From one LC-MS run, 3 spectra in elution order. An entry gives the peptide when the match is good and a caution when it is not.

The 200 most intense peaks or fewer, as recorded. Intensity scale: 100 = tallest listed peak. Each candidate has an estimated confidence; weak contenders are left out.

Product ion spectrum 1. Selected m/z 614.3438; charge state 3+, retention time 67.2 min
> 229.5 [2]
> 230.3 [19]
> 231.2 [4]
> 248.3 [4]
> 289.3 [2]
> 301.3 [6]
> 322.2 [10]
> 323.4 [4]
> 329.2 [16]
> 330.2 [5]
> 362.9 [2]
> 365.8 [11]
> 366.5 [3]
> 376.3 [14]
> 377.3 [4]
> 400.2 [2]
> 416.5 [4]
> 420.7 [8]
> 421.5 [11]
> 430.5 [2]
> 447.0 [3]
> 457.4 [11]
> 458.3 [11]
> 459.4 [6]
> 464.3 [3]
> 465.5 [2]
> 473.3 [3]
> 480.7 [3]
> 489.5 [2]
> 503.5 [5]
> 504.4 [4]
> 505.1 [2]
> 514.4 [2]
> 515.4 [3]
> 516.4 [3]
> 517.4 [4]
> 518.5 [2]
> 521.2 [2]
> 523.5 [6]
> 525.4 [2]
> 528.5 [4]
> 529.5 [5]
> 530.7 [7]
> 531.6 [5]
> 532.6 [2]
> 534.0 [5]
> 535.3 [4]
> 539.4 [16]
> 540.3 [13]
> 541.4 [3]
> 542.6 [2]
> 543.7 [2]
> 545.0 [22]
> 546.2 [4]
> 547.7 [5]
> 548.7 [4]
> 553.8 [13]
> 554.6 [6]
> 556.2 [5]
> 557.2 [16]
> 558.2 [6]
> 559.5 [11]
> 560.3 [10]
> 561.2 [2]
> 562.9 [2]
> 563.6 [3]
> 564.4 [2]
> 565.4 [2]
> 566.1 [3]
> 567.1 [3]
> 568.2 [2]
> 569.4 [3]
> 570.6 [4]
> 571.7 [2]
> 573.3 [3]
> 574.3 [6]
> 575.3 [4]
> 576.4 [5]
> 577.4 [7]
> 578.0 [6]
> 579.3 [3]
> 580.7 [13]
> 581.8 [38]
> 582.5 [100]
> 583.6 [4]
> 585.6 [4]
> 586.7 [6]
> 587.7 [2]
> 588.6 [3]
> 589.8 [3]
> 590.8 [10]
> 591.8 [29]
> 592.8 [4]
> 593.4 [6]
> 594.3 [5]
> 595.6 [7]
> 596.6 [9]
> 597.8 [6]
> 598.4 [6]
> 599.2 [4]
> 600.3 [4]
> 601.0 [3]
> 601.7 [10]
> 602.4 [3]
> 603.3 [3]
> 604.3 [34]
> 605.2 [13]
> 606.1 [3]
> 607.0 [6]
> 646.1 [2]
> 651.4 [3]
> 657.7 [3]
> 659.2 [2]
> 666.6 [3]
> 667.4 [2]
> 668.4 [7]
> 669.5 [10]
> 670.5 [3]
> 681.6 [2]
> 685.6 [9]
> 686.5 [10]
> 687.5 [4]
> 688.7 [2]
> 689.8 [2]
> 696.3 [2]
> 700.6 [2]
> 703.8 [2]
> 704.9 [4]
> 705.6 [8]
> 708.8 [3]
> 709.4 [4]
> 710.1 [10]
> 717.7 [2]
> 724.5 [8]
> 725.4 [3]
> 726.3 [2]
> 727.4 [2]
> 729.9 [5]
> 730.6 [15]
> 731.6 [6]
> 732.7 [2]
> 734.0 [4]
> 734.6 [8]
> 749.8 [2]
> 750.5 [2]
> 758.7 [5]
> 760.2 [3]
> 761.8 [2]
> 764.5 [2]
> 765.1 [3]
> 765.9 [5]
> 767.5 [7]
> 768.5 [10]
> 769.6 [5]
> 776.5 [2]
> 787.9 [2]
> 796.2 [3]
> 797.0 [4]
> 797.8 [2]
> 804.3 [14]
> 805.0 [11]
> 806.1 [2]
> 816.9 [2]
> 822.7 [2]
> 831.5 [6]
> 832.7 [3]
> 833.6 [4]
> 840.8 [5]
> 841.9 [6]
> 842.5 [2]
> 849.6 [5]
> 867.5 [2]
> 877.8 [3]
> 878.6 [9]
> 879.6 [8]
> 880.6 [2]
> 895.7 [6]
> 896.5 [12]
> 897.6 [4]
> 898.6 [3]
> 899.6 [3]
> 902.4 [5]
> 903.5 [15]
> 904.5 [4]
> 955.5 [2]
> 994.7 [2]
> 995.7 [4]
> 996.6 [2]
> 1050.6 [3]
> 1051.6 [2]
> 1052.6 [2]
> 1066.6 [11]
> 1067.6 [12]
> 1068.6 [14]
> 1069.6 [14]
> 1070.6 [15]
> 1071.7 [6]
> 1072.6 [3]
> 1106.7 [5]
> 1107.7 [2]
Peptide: no confident match

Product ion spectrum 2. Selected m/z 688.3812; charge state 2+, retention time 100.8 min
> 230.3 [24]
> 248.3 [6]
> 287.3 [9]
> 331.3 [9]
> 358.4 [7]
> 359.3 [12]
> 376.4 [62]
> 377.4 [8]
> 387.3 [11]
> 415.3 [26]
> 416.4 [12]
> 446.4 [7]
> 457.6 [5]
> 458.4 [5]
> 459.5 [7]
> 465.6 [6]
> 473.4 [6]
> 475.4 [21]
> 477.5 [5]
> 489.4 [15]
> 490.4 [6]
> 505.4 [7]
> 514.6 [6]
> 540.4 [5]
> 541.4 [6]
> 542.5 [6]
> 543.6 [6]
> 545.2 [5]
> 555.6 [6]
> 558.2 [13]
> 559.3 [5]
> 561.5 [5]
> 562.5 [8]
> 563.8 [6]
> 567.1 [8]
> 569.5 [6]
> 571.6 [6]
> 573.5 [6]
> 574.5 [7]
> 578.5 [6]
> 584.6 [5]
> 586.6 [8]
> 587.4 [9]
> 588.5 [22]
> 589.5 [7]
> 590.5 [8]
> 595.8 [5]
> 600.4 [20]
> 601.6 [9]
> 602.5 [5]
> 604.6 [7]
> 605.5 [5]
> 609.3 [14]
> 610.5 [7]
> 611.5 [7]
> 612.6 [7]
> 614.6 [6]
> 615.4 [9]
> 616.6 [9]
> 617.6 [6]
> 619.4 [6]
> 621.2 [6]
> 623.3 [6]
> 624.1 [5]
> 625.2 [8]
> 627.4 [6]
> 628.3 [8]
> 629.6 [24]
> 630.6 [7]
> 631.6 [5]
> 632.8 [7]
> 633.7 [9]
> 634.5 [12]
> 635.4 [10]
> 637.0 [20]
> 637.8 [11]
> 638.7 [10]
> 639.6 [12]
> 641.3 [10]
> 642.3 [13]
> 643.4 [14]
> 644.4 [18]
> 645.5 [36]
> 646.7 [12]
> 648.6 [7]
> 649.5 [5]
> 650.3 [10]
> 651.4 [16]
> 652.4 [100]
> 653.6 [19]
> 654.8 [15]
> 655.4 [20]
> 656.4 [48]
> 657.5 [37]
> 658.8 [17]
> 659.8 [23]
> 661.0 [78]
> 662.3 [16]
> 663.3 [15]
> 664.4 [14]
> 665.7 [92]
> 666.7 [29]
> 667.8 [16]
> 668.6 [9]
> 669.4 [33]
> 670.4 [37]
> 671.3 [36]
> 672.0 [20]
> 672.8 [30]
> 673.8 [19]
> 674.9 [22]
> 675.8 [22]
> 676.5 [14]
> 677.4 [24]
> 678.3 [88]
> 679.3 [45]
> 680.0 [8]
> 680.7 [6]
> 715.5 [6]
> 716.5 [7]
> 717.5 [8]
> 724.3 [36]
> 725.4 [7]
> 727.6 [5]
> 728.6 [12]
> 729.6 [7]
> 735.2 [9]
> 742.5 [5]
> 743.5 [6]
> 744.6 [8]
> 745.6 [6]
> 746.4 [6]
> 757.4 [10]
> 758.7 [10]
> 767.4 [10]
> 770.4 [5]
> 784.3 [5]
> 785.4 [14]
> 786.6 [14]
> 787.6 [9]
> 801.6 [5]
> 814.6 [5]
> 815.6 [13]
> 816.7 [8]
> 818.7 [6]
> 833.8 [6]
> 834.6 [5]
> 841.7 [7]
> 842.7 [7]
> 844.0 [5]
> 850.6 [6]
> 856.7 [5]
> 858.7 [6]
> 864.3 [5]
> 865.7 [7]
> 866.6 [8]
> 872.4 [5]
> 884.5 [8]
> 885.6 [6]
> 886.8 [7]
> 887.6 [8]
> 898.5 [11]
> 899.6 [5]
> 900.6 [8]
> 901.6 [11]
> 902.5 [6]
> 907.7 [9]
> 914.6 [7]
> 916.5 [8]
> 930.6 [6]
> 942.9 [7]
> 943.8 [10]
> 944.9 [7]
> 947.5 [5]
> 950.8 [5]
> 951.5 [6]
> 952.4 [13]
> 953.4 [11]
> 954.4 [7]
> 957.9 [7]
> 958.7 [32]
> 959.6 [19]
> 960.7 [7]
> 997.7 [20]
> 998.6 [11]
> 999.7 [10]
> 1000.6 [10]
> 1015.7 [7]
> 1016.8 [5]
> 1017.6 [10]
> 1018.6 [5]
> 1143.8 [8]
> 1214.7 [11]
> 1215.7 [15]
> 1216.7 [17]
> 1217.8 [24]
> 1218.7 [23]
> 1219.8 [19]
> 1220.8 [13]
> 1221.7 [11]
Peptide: [+229.1629]-ESYDYLK[+229.1629]
Probability: 50%
Also possible: something else (confidence 50%)
Interpreted peaks: 652.4 -> y3 | 376.4 -> y1 | 724.3 -> b4 | 489.4 -> y2 | 609.3 -> b3 | 359.3 -> b1 | 1017.6 -> y6 | 767.4 -> y4 | 377.4 -> y1 isotope | 725.4 -> b4 isotope | 610.5 -> b3 isotope | 490.4 -> y2 isotope | 1018.6 -> y6 isotope

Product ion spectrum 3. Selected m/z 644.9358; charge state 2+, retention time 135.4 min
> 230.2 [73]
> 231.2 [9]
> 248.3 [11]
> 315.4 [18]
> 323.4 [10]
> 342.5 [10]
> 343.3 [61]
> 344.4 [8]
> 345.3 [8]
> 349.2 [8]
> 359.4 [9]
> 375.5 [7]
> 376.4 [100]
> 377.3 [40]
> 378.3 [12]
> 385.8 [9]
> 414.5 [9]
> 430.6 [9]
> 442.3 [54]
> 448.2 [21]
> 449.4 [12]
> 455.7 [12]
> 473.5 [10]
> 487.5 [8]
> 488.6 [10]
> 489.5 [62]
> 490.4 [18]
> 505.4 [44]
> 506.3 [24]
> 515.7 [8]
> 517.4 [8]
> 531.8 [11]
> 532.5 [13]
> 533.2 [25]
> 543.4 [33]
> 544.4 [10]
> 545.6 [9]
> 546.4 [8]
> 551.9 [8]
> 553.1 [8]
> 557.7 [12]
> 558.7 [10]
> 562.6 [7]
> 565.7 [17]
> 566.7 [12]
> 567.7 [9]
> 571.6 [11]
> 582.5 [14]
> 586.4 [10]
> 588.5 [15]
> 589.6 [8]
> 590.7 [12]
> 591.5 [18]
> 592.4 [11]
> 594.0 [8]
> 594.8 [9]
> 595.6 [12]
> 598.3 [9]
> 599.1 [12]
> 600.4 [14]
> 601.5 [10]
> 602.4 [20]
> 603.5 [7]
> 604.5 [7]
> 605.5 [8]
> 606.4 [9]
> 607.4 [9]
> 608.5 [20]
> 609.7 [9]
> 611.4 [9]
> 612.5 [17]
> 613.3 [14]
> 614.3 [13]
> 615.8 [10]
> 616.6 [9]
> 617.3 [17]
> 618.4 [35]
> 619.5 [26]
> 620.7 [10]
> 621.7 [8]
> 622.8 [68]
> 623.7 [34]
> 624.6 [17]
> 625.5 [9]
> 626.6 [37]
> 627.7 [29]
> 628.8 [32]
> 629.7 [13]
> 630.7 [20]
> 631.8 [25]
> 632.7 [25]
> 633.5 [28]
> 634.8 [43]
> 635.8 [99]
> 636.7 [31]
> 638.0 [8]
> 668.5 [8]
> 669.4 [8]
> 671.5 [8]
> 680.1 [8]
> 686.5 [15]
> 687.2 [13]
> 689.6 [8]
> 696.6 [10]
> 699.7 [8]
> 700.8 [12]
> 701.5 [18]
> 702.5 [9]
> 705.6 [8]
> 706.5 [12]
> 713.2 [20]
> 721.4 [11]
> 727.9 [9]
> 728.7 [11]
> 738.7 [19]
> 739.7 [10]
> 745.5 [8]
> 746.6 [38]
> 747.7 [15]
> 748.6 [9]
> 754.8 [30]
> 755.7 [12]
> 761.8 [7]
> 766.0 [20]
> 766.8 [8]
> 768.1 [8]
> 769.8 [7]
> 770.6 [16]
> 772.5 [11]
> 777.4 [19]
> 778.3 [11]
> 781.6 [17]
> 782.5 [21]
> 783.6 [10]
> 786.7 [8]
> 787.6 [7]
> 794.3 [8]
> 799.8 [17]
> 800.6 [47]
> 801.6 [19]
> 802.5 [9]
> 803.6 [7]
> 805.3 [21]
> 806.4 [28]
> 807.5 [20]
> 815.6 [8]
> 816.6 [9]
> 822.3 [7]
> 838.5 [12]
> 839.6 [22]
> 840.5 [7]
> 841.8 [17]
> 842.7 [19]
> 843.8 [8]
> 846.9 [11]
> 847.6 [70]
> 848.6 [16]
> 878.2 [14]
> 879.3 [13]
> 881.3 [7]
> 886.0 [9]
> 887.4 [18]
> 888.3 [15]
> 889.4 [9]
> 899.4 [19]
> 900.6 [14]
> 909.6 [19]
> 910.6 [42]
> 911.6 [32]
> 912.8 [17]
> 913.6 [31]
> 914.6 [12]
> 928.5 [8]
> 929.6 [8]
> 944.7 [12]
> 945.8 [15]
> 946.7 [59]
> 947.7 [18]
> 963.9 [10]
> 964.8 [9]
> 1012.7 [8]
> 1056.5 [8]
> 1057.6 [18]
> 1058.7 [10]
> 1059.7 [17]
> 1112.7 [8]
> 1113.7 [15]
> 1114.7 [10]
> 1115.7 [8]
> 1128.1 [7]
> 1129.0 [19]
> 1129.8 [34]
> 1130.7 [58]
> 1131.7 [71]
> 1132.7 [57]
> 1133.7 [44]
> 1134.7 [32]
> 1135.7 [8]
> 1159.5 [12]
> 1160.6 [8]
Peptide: [+229.1629]-LVTTGVLK[+229.1629]
Probability: 65%
Also possible: something else (confidence 35%)
Interpreted peaks: 376.4 -> y1 | 635.8 -> parent-H2O++ | 847.6 -> y6 | 489.5 -> y2 | 343.3 -> b1 | 946.7 -> y7 | 442.3 -> b2 | 800.6 -> b6 | 746.6 -> y5 | 543.4 -> b3 | 913.6 -> b7 | 782.5 -> b6-H2O | 801.6 -> b6 isotope | 315.4 -> a1 | 701.5 -> b5 | 490.4 -> y2 isotope | 947.7 -> y7 isotope | 848.6 -> y6 isotope | 588.5 -> y3 | 747.7 -> y5 isotope | 914.6 -> b7 isotope | 544.4 -> b3 isotope | 783.6 -> b6-H2O isotope | 702.5 -> b5 isotope | 414.5 -> a2 | 589.6 -> y3 isotope

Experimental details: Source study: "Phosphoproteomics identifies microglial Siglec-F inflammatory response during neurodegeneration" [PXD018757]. Sample species: Mus musculus. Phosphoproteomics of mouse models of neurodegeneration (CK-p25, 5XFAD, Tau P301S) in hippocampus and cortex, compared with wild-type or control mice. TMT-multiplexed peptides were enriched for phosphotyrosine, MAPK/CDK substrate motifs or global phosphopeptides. Conditions of this sample: method: TMT labelled, phosphopeptide enrichment, LC-MS/MS. Enzyme used for proteolysis: trypsin. Peptides were fragmented with CID. Fragments were measured at unit resolution, so match them within 0.5 m/z.